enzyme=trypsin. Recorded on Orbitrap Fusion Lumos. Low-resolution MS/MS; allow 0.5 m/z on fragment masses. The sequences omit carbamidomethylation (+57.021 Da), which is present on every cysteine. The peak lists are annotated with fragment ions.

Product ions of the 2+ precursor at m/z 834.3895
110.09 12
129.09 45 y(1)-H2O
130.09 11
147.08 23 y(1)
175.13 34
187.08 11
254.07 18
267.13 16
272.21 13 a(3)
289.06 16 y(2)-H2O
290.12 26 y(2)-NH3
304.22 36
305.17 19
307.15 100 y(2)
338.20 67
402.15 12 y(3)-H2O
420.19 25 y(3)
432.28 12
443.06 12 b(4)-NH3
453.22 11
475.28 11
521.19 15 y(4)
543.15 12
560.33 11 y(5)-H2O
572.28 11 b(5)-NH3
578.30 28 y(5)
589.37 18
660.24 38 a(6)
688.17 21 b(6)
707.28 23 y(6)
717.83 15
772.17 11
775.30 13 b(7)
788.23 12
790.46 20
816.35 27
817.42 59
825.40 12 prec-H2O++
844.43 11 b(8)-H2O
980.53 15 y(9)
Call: KGNCEVSSVEGTLCK - 99%
Mods: only the fixed ones
Theoretical neutral mass: 1666.7655 Da
Intensity explained: 52%
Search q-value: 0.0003
Neutral mass: 1666.764 Da